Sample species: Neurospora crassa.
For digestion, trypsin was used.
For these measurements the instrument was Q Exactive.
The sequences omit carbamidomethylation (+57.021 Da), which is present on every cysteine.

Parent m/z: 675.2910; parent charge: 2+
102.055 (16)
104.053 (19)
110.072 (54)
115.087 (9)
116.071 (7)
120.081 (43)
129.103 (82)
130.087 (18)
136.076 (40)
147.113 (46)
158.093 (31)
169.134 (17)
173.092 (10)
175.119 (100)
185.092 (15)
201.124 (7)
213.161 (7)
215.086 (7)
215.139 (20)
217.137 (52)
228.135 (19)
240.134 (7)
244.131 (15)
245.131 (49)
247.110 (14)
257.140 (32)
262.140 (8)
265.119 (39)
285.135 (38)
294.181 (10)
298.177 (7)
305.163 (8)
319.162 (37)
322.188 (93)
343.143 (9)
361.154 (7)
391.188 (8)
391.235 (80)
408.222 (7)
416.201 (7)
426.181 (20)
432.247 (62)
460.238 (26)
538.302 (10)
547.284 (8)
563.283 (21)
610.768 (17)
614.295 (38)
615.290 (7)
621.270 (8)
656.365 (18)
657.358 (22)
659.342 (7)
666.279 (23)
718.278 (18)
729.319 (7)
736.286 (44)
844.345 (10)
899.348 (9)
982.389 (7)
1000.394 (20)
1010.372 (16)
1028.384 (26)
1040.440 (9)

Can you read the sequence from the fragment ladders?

Precursor: m/z 675.2910; charge: 2+; neutral mass: 1348.567 Da.

In the y series, reading runs from the C-terminus and begins at water plus a proton (19.018):
y1 175.119: +156.101 = R
y2 322.188: +147.069 = F
y4 614.295: +292.107 = a gap that may be E + Y (this step gives no order)
y5 729.319: +115.024 = D
y6 844.345: +115.026 = D
Subtracting the last y ion from MH+: 505.23 = unidentified residues

b ladder (N-terminus first), start = proton (1.007):
b(n) 621.270: +620.263 = unidentified residues
b(n) 736.286: +115.016 = D
b(n) 899.348: +163.062 = Y
b(n) 1028.384: +129.036 = E
What is left from the last b ion to MH+ less water: 303.18 = a gap that may be F + R (this step gives no order)

Sequence with mass gaps: {505.23}DDYEFR.

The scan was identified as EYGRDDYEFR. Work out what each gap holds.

- EYGR: calculated 505.228, observed 505.23
Its calculated mass is 1348.568 Da, and the precursor gives 1348.567.

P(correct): 99%
Ions assigned: a1+ 102.055 | imm F 120.081 | imm Y 136.076 | y1-NH3+ 158.093 | y1+ 175.119 | a2+ 265.119 | y2-NH3+ 305.163 | y2+ 322.188 | y9++ 610.768 | y4+ 614.295 | b5+ 621.270 | precursor-H2O++ 666.279 | b6-H2O+ 718.278 | y5+ 729.319 | b6+ 736.286 | y6+ 844.345 | b7+ 899.348 | a8+ 1000.394 | b8-H2O+ 1010.372 | b8+ 1028.384 | y8-NH3+ 1040.440